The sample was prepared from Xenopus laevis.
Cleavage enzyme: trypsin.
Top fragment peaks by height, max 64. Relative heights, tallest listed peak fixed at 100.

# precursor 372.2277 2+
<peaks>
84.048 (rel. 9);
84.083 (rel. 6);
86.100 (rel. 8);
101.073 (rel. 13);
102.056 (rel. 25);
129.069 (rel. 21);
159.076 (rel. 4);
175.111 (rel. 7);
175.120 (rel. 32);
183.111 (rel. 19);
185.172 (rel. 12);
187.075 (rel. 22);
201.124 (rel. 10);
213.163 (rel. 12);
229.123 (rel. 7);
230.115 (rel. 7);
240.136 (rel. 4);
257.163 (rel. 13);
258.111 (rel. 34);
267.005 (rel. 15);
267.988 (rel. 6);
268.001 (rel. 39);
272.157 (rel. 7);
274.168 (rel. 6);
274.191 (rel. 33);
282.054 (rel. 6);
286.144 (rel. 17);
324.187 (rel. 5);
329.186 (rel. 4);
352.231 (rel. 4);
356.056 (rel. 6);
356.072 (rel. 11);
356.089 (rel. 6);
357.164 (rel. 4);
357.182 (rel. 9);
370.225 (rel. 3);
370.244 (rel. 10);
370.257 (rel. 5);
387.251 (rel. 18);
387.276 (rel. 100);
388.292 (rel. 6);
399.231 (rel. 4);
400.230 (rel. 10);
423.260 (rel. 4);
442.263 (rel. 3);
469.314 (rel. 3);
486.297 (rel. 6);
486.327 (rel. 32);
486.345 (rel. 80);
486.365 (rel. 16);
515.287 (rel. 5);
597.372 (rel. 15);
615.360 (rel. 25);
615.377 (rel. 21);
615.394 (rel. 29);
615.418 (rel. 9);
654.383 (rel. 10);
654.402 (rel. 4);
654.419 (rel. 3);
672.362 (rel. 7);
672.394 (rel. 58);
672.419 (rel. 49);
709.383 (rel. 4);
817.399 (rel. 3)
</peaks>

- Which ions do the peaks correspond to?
  immonium E-H2O at 84.048 | immonium L/I at 86.100 | a2 at 101.073 | immonium E at 102.056 | b2 at 129.069 | GE-CO internal at 159.076 | y1 at 175.120 | GE internal at 187.075 | EV-CO internal at 201.124 | VL internal at 213.163 | EV internal at 229.123 | a3 at 230.115 | y2-NH3 at 257.163 | b3 at 258.111 | y2 at 274.191 | GEV internal at 286.144 | a4 at 329.186 | b4 at 357.182 | y3-NH3 at 370.244 | y3 at 387.276 | GEVL internal at 399.231 | y4-NH3 at 469.314 | y4 at 486.345 | y5-H2O at 597.372 | y5 at 615.377 | y6-H2O at 654.402 | y6 at 672.419

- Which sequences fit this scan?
  AGEVLVR
Estimated confidence: very strong, 99%
Other contenders: none found

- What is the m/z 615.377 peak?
  The signal at m/z 615.377 is annotated y5: the last 5 residues (EVLVR), charge 1+.

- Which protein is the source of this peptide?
  Enoyl reductase (ER) domain-containing protein (XELAEV_18043844mg, A0A974BXQ3), residues 100 to 106; the same sequence is also encoded elsewhere (other genes: 3).

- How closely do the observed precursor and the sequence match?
  Error in ppm: +9.5 (calculated m/z 372.2241).

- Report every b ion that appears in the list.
  b2, b3 and b4.